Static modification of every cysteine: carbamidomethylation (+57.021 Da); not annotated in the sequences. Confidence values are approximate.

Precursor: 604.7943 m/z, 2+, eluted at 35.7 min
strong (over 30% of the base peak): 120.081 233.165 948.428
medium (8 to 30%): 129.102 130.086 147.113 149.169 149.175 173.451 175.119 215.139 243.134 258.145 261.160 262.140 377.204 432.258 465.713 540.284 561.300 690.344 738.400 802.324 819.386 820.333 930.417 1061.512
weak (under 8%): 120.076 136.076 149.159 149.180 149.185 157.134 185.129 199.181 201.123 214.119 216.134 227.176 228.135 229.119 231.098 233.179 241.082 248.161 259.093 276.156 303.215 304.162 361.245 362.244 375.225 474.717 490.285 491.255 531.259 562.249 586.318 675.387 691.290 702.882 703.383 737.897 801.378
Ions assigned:
120.081 immonium F
129.102 y1-18
130.086 y1-17
147.113 y1
215.139 IE-28 internal
231.098 EE-28 internal
233.165 a2
241.082 EE-18 internal
243.134 IE internal
259.093 EE internal
261.160 b2
303.215 y2
432.258 y3
465.713 y7-18^2
474.717 y7^2
531.259 y8^2
561.300 y4
690.344 y5
801.378 y6-18
819.386 y6
930.417 y7-18
948.428 y7
1061.512 y8
Hits:
1. FIEEEEERK (confident, 99%)
Modifications: none | Mass error: +1.6 ppm | Bond coverage: 8 of 8 | Species: Fusobacterium nucleatum | Precursor neutral mass: 1207.574 Da

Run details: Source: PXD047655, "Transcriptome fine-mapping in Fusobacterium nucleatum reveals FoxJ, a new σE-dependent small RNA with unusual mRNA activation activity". Source species: Fusobacterium nucleatum subsp. nucleatum ATCC 23726. Proteolytic enzyme: trypsin. Fragmentation by HCD; spectra measured on Orbitrap Fusion.